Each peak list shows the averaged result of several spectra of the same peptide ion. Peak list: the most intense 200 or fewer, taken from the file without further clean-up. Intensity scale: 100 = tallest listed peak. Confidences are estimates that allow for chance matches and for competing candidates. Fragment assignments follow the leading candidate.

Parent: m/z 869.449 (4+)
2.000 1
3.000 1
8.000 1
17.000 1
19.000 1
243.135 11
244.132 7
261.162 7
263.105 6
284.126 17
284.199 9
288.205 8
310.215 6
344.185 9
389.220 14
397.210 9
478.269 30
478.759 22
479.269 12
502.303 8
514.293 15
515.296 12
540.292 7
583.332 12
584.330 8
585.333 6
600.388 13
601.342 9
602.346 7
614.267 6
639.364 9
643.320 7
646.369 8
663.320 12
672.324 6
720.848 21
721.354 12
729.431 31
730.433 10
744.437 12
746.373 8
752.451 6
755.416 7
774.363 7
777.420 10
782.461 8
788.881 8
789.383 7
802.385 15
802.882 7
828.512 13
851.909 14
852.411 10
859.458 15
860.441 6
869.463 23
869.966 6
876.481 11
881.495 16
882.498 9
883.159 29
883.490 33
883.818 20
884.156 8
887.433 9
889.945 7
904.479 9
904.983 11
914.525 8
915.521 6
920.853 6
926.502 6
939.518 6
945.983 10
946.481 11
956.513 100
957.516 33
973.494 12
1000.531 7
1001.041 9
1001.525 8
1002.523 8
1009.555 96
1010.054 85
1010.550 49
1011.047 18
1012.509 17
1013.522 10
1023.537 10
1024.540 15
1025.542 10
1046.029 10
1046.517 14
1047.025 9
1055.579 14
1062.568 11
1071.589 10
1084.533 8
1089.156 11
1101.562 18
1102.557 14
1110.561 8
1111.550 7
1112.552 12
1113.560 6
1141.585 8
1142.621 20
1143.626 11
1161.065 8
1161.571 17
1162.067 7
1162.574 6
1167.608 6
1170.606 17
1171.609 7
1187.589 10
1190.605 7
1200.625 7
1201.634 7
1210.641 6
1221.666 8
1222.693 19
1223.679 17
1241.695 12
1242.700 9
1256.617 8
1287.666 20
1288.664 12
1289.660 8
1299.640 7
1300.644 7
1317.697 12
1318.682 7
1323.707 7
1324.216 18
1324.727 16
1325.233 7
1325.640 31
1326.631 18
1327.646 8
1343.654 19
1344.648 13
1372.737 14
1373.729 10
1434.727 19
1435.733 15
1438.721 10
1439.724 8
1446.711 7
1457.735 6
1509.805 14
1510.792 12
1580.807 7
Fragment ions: 288.205 = y(2)+, 600.388 = y(5)+, 729.431 = y(6)+, 828.512 = y(7)+, 1071.589 = y(9)+, 1142.621 = y(10)+, 1241.695 = y(11)+, 1372.737 = y(12)+, 1509.805 = y(13)+, 755.416 = y(13)++, 1580.807 = y(14)+, 1167.608 = y(21)++, 261.162 = b(2)+, 389.220 = b(3)+, 502.303 = b(4)+, 639.364 = b(5)+, 752.451 = b(6)+, 881.495 = b(7)+, 1141.585 = b(9)+, 1256.617 = b(10)+, 1343.654 = b(11)+, 672.324 = b(11)++, 939.518 = y(8)-NH3+, 1223.679 = y(11)-H2O+, 1001.525 = y(18)-NH3++, 1325.640 = b(11)-H2O+, 663.320 = b(11)-H2O++, 1438.721 = b(12)-H2O+, 869.463 = parent++++, 310.215 = int PLV, 730.433 = y(6)+ isotope, 882.498 = b(7)+ isotope, 1143.626 = y(10)+ isotope, 1242.700 = y(11)+ isotope, 1326.631 = b(11)-H2O+ isotope, 1327.646 = b(11)-H2O+ 2nd isotope, 1344.648 = b(11)+ isotope, 1373.729 = y(12)+ isotope, 1439.724 = b(12)-H2O+ isotope, 1510.792 = y(13)+ isotope
Best hit: FIQIHLEMEDSLPLVQ(deam)AHMVADQVEQAILR (near certain)
Formula: C154H248N40O47S2; Monoisotopic mass: 3473.7687 Da; Explained intensity: 24%; Bond coverage: 19 of 29; Taxon: Escherichia coli; Residues whose order the peaks leave open: F1-I2, M8-E9, L12-Q16, D22-Q23, Q26-I28, L29-R30

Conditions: The sample derives from Escherichia coli. Dissociation method: HCD.